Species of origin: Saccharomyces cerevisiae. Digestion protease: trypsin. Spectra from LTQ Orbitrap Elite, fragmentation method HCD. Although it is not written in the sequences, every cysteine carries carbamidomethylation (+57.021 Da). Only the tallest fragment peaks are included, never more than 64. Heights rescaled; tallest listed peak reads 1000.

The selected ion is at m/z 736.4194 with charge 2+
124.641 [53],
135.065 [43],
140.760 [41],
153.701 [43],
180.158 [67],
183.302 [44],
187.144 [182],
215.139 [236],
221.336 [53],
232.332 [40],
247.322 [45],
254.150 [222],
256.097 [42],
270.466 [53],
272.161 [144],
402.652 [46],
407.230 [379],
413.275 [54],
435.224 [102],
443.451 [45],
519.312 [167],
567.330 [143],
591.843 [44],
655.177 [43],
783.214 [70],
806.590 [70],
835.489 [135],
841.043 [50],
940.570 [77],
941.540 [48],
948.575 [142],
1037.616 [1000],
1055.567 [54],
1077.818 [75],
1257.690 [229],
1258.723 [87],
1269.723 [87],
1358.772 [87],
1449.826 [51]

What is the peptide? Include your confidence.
{"LTGYPFLIHGGILA": 0.99}

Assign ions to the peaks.
a(2) = 187.144; b(2) = 215.139; b(3)-H2O = 254.150; b(3) = 272.161; a(4) = 407.230; b(4) = 435.224; y(10)++ = 519.312; y(6) = 567.330; y(9) = 940.570; y(10) = 1037.616; y(12) = 1257.690; b(12) = 1269.723; y(13) = 1358.772

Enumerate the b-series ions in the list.
b2, b3, b4 and b12.